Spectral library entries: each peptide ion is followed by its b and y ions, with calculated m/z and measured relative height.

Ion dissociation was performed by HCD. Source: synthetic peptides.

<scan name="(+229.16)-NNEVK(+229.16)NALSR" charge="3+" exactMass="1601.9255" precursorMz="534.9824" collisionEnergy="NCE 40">
<x>175.119 262.151 344.213 375.235 446.272 458.256 508.824 522.316 560.315 573.346 579.338 587.299 614.856 630.367 671.398 686.367 714.914 917.573 1016.641</x>
<I>100 7 11 4 11 13 13 24 11 9 43 30 37 11 11 13 26 4 4</I>
<ion>"y1" "y2" "b1" "y3" "y4" "b2" "y7++" "b5++" "y5" "y8++" "b6++" "b3" "b7++" "y9++" "b8++" "b4" "b9++" "y6" "y7"</ion>
</scan>

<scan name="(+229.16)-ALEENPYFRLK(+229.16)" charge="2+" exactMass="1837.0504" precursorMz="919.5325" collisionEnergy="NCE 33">
<x>301.207 376.276 414.291 489.360 543.334 583.848 648.369 672.377 675.356 731.898 769.432 786.419 1052.645 1166.688 1295.731 1424.774</x>
<I>73 100 68 29 83 28 33 62 37 26 46 82 66 60 48 41</I>
<ion>"b1" "y1" "b2" "y2" "b3" "y7++" "y8++" "b4" "b9++" "b10++" "y10++" "b5" "y6" "y7" "y8" "y9"</ion>
</scan>

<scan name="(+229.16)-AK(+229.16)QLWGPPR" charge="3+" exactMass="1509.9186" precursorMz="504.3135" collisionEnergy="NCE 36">
<x>175.119 272.172 301.207 329.736 369.224 393.766 426.246 450.308 543.347 571.858 605.867 612.325 620.384 725.409 786.524 853.468 899.608 1142.709</x>
<I>16 3 6 10 8 31 19 39 22 100 11 22 8 8 2 6 2 2</I>
<ion>"y1" "y2" "b1" "b2++" "y3" "b3++" "y4" "b4++" "b5++" "b6++" "y8++" "y5" "b7++" "y6" "b3" "y7" "b4" "b6"</ion>
</scan>

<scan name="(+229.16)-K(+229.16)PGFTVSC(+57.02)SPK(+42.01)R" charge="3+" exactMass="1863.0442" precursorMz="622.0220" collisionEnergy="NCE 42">
<x>175.119 294.218 371.255 442.277 444.789 495.313 529.309 544.847 587.428 588.363 668.378 689.340 711.894 776.372 875.440 976.488 1123.556 1180.578 1277.631</x>
<I>100 45 20 32 38 56 23 33 48 26 20 21 14 66 22 20 12 11 76</I>
<ion>"y1" "b1++" "b3++" "y3" "b4++" "b5++" "y4" "b6++" "b1" "b7++" "b8++" "y5" "b9++" "y6" "y7" "y8" "y9" "y10" "y11"</ion>
</scan>

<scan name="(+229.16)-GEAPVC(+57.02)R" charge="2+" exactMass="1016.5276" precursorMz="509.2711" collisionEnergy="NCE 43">
<x>175.119 287.192 335.150 416.234 434.218 487.271 531.271 584.324 602.308 683.393 731.350</x>
<I>74 9 8 47 2 100 15 19 26 14 3</I>
<ion>"y1" "b1" "y2" "b2" "y3" "b3" "y4" "b4" "y5" "b5" "y6"</ion>
</scan>